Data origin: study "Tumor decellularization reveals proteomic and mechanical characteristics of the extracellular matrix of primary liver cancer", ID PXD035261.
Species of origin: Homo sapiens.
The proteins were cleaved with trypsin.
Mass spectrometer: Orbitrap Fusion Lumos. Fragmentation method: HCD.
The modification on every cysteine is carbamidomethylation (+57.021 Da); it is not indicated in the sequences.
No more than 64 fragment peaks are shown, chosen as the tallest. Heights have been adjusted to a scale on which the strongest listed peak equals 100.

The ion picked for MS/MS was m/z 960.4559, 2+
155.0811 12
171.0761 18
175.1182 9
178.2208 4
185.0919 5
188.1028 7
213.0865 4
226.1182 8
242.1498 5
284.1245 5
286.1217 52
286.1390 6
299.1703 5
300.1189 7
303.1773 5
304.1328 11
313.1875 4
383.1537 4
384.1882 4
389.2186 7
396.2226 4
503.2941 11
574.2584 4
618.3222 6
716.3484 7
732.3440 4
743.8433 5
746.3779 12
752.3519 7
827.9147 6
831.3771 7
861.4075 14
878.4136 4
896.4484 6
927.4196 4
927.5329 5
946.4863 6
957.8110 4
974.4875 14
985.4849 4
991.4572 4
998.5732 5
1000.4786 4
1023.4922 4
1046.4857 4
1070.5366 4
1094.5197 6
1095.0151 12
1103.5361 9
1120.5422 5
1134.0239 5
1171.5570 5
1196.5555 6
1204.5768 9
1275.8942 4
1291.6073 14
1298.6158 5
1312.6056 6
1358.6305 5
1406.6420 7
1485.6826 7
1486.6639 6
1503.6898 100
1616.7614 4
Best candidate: ATMLPDSTEIDQDTINR, probability 99%
Mods: none
Cleavages seen: 12 of 16
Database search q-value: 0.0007
Organism: Homo sapiens
Specificity: one end was not made by the enzyme
Stretches of unproven order: A1-M3, T14-N16
Peak annotations:
155.0811 12 b2-H2O
171.0761 18 none
175.1182 9 y1
178.2208 4 none
185.0919 5 int PD-CO
188.1028 7 none
213.0865 4 int PD
226.1182 8 none
242.1498 5 none
284.1245 5 none
286.1217 52 b3-H2O
286.1390 6 none
299.1703 5 none
300.1189 7 int PDS
303.1773 5 none
304.1328 11 b3
313.1875 4 none
383.1537 4 none
384.1882 4 none
389.2186 7 none
396.2226 4 none
503.2941 11 y4
574.2584 4 none
618.3222 6 y5
716.3484 7 none
732.3440 4 none
743.8433 5 y13-NH3²⁺
746.3779 12 y6
752.3519 7 y13²⁺
827.9147 6 none
831.3771 7 none
861.4075 14 y7
878.4136 4 none
896.4484 6 none
927.4196 4 none
927.5329 5 none
946.4863 6 none
957.8110 4 none
974.4875 14 y8
985.4849 4 none
991.4572 4 none
998.5732 5 none
1000.4786 4 none
1023.4922 4 none
1046.4857 4 none
1070.5366 4 none
1094.5197 6 none
1095.0151 12 none
1103.5361 9 y9
1120.5422 5 none
1134.0239 5 none
1171.5570 5 none
1196.5555 6 none
1204.5768 9 y10
1275.8942 4 none
1291.6073 14 y11
1298.6158 5 none
1312.6056 6 none
1358.6305 5 none
1406.6420 7 y12
1485.6826 7 y13-H2O
1486.6639 6 y13-NH3
1503.6898 100 y13
1616.7614 4 y14